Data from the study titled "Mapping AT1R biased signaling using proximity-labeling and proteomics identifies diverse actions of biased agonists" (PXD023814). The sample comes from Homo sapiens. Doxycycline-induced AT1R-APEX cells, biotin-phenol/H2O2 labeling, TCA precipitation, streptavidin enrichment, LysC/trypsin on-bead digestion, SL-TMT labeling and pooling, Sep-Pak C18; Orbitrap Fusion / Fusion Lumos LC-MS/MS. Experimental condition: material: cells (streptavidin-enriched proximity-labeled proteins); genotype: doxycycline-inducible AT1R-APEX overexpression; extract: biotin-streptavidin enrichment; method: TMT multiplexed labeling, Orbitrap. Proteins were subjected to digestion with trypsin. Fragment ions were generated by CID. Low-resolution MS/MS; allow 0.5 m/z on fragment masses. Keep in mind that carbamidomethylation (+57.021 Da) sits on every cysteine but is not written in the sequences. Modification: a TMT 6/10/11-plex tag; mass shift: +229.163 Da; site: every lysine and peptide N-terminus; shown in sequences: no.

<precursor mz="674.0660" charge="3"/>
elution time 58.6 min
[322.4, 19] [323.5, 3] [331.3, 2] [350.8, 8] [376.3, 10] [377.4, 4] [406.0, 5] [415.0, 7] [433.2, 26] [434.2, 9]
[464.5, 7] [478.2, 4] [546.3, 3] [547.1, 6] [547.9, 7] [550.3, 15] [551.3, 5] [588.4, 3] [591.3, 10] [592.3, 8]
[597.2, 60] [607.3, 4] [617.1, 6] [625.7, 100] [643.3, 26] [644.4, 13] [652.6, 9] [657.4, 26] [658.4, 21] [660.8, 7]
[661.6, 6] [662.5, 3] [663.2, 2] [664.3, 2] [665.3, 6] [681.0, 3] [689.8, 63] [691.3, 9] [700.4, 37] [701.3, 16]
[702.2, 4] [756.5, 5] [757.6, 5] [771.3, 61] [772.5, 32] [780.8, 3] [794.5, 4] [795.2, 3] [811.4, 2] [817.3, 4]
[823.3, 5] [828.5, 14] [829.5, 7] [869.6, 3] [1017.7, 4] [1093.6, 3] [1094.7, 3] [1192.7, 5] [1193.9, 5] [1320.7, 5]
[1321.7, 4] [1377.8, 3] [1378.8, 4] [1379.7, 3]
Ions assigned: 322.4 y4++; 350.8 y5++; 376.3 y1+; 433.2 y2+; 434.2 y2+ 13C; 464.5 y7++; 546.3 y3+; 597.2 b8++; 625.7 y10++; 643.3 y4+; 644.4 y4+ 13C; 657.4 b3+; 660.8 b9++; 689.8 b10++; 700.4 y5+; 701.3 y5+ 13C; 771.3 b4+; 772.5 b4+ 13C; 794.5 b12++; 811.4 y6-NH3+; 828.5 y6+; 829.5 y6+ 13C; 1093.6 b7+; 1192.7 b8+; 1320.7 b9+; 1321.7 b9+ 13C; 1377.8 b10+
Potential peptides:
1) QLWNPPQVQGPLGK 0.99
PTMs: only the fixed ones
Chemical formula: C88[13C]8H152N22[15N]2O23
Calculated mass: 2019.1671 Da
Explained intensity: 74%
From protein: Nonsense-mediated mRNA decay factor SMG7 (SMG7, Q92540)
Location: 799-812
Neutral mass: 2019.176 Da
Residues the ladder does not order: Q1-W3, P5-Q7